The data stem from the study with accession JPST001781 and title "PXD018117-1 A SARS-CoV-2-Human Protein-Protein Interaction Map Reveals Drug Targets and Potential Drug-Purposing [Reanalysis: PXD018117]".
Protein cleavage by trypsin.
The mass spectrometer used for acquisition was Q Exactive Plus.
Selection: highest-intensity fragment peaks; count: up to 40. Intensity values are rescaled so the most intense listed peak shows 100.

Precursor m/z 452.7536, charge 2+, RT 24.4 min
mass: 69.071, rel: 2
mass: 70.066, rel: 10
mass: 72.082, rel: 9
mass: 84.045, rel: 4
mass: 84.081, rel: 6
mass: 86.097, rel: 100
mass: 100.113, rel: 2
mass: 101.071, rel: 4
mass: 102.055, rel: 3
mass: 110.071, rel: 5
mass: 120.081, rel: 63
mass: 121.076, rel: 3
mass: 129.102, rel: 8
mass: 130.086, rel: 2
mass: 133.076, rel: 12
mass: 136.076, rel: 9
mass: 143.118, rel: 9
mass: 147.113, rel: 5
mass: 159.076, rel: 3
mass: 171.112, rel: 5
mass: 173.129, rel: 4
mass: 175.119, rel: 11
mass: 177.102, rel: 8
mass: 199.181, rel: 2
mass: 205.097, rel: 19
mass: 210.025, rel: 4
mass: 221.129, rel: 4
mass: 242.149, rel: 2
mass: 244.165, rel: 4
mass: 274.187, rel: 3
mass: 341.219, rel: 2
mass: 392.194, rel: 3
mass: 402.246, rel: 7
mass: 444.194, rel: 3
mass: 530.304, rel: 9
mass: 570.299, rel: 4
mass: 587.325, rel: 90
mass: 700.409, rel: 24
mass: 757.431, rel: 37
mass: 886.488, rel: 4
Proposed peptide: FGIGQQVR
Confidence: 0.99
Next best: none found
Calculated mass: 903.4926 Da; Precursor error: -0.0 ppm; Share of listed intensity explained: 80%; Bond coverage: 7 of 7; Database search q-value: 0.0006; Neutral mass: 903.493 Da; Order not fixed by the main ion series: none
Assigned peaks: 175.12: y1, 274.19: y2, 402.25: y3, 530.30: y4, 587.33: y5, 700.41: y6, 757.43: y7, 205.10: b2, 570.30: y5-NH3, 177.10: a2, 143.12: int. GI-CO, 171.11: int. GI, 72.08: Imm-V, 84.05: Imm-Q-NH3, 86.10: Imm-L/I, 101.07: Imm-Q, 120.08: Imm-F